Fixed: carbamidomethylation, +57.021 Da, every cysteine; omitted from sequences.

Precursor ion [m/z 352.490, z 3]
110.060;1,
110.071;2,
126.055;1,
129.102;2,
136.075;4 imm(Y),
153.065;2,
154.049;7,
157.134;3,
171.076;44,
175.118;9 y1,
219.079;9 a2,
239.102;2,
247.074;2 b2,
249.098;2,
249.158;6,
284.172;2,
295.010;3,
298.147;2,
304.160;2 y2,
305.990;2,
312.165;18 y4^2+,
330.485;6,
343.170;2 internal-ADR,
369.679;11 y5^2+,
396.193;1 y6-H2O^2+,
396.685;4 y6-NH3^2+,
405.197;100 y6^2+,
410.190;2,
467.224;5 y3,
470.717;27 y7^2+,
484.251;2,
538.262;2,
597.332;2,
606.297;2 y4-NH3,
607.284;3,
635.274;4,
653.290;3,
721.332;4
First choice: N(+0.98)MADRYER
Probability: 0.99
Modifications: deamidation on N1 | Chemical formula: C42H66N14O16S | Bonds covered: 7 of 7 | From protein: CTP synthase 2 (CTPS2, Q9NRF8) | Position in protein: 287-294 | Observed mass: 1054.448 Da | Residues the ladder does not order: none

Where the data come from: The biological source of the sample is Homo sapiens. Digested with trypsin. The method of fragmentation was HCD.